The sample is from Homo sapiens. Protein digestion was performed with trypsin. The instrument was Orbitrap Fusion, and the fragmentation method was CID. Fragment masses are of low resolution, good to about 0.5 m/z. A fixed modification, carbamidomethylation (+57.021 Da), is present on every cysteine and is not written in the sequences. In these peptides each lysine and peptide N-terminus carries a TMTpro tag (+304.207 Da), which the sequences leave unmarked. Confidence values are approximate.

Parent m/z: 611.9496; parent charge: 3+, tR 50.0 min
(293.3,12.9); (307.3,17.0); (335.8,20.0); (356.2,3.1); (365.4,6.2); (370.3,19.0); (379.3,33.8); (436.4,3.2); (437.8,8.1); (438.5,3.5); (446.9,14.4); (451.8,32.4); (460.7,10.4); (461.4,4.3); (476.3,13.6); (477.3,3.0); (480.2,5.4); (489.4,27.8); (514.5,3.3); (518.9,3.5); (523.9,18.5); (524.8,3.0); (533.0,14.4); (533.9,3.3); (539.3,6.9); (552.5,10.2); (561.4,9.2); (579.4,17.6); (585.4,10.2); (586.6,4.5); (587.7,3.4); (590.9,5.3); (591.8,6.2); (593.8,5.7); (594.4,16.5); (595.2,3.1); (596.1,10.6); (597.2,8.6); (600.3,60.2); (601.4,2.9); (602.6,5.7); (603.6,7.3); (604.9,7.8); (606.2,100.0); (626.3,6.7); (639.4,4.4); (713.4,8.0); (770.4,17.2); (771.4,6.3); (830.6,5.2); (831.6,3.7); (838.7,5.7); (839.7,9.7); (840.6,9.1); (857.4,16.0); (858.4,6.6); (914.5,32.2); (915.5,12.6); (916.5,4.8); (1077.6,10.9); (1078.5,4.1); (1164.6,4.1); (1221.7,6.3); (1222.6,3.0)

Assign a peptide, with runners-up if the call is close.
GGGHGSYGSGSSSGGYR
Posterior probability: 99%

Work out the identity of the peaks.
b4++ = 307.3 | b5++ = 335.8 | b6++ = 379.3 | b7-H2O++ = 451.8 | b7++ = 460.7 | b3+ = 476.3 | b3+ iso1 = 477.3 | b8++ = 489.4 | b9-H2O++ = 523.9 | b9++ = 533.0 | b10-H2O++ = 552.5 | b10++ = 561.4 | a4+ = 585.4 | b11-H2O++ = 596.1 | b11++ = 604.9 | parent-H2O+++ = 606.2 | y6+ = 626.3 | b12-H2O++ = 639.4 | y7+ = 713.4 | y8+ = 770.4 | y8+ iso1 = 771.4 | b16++ = 830.6 | y9+ = 857.4 | y9+ iso1 = 858.4 | y10+ = 914.5 | y10+ iso1 = 915.5 | y11+ = 1077.6 | y11+ iso1 = 1078.5 | y12+ = 1164.6 | y13+ = 1221.7 | y13+ iso1 = 1222.6

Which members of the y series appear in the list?
y6, y7, y8, y9, y10, y11, y12 and y13.

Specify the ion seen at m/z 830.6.
It is b16++ at m/z 830.6: the first 16 residues (GGGHGSYGSGSSSGGY), charge 2+.